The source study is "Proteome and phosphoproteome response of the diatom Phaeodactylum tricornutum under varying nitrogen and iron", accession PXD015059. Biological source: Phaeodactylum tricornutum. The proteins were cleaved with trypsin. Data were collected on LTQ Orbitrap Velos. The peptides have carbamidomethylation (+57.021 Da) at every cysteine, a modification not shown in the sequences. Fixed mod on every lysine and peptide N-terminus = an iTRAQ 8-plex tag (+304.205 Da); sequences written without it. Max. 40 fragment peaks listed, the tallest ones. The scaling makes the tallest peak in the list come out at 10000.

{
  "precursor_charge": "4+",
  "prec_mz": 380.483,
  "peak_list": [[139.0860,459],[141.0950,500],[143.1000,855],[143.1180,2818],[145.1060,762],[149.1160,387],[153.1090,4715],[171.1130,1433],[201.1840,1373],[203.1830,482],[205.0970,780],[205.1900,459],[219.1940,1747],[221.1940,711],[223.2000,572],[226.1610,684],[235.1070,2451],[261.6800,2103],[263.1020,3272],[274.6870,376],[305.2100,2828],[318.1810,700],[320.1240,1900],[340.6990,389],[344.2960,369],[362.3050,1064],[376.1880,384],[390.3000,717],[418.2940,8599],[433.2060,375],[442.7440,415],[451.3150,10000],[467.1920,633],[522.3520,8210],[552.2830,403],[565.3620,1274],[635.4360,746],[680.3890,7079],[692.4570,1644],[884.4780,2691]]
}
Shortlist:
* IFDFGLAK - 0.50
* LFDFGLAK - 0.50
Mass alone cannot separate the I and L versions.
Peak assignments for the leading candidate:
* 143.1180 = int GL-CO
* 171.1130 = int GL
* 205.0970 = int FG
* 226.1610 = y1++
* 235.1070 = int FD-CO
* 261.6800 = y2++
* 263.1020 = int FD
* 305.2100 = whole tag
* 318.1810 = int FGL
* 320.1240 = int DFG
* 390.3000 = a1
* 418.2940 = b1
* 433.2060 = int DFGL
* 451.3150 = y1
* 467.1920 = int FDFG
* 522.3520 = y2
* 565.3620 = b2
* 635.4360 = y3
* 680.3890 = b3
* 692.4570 = y4
* 884.4780 = b5